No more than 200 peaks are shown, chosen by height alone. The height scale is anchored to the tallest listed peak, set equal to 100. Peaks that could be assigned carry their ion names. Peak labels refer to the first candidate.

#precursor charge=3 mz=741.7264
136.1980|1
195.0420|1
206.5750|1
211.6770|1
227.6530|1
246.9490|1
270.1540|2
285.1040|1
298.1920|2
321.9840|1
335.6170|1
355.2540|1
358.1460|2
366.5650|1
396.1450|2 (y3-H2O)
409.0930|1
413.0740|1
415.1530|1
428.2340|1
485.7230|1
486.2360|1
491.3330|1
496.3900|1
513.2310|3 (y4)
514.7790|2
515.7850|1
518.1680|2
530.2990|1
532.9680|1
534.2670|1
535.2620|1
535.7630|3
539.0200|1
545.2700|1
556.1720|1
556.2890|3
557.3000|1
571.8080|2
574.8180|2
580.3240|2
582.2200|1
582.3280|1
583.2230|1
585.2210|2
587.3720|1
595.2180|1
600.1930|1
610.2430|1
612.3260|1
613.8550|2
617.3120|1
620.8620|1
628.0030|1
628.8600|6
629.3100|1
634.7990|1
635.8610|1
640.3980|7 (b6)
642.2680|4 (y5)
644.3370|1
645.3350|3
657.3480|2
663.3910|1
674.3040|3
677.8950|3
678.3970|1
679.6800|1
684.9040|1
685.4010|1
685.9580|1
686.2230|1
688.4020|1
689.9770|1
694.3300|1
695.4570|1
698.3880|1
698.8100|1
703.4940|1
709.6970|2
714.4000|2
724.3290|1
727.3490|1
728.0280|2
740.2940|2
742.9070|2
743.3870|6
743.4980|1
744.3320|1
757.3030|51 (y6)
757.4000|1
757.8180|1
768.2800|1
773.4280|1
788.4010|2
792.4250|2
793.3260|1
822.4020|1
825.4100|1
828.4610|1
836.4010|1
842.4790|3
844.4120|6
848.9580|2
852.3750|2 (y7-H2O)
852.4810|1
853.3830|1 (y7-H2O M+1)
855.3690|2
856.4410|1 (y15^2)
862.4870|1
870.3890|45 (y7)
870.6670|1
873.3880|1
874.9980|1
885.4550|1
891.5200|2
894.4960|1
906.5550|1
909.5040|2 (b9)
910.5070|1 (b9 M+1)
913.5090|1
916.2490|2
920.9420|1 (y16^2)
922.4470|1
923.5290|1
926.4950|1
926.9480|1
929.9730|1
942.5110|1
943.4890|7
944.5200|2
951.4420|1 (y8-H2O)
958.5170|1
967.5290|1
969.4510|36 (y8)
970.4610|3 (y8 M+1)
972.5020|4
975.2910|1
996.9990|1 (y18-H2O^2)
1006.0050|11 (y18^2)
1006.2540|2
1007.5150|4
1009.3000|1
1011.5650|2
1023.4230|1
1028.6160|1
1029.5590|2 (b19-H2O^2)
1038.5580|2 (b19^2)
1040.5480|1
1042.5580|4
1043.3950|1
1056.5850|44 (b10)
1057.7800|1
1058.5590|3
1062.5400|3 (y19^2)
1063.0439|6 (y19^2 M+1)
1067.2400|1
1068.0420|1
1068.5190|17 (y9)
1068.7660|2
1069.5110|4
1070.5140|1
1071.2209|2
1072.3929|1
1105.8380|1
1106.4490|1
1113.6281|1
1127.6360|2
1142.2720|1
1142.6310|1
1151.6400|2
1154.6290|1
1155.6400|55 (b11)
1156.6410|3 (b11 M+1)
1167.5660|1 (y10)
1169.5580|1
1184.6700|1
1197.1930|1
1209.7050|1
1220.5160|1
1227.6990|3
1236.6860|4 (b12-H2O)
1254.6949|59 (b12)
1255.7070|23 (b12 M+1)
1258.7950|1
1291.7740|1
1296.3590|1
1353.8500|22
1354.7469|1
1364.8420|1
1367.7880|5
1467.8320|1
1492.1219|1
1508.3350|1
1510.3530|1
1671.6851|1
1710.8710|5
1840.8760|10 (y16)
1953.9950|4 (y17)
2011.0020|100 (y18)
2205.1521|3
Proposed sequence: VIGIEKPGDFVVVLDEVEHE
How sure: 99%
Chemical formula: C101H159N23O33; Theoretical neutral mass: 2222.1471 Da; Error: +4.6 ppm; Share of listed intensity explained: 68%; Bond coverage: 15 of 19; From protein: DNaJ domain (Prokaryotic heat shock protein) (dnj-12, O45502); Protein's organism: Caenorhabditis elegans; Precursor neutral mass: 2222.157 Da; Order not fixed by the main ion series: P7-D9, V17-H19

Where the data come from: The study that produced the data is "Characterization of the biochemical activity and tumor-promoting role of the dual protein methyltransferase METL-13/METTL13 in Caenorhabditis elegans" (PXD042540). The biological source of the sample is Caenorhabditis elegans. The digesting enzyme was Glu-C.